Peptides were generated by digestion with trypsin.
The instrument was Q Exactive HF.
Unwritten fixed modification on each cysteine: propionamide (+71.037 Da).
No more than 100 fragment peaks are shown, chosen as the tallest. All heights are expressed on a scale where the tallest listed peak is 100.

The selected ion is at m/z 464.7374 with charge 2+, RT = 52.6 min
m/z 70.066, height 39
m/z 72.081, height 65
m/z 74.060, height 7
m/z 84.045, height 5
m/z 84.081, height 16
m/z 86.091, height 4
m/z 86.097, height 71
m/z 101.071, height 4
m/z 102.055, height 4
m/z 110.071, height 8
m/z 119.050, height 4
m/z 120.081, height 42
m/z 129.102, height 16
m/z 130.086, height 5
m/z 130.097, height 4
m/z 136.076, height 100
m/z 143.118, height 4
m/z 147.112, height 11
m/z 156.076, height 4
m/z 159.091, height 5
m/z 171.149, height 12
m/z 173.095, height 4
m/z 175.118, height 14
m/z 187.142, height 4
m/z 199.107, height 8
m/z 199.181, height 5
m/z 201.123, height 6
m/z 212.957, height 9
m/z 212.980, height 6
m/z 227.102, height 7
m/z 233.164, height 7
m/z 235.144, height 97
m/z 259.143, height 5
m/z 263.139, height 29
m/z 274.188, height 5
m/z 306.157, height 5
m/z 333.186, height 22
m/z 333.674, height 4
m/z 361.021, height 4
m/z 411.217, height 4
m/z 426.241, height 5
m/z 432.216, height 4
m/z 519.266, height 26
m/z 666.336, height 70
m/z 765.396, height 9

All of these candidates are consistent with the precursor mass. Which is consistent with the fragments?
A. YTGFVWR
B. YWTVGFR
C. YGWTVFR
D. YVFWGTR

YVFWGTR, candidate D.

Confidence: confident, 99%
Matched peaks:
| m/z | ion |
|---|---|
| 72.081 | V immonium |
| 74.060 | T immonium |
| 120.081 | F immonium |
| 136.076 | Y immonium |
| 159.091 | W immonium |
| 175.118 | y1 |
| 235.144 | a2 |
| 259.143 | y2-NH3 |
| 263.139 | b2 |
| 333.186 | y3 |
| 333.674 | y5^2 |
| 519.266 | y4 |
| 666.336 | y5 |
| 765.396 | y6 |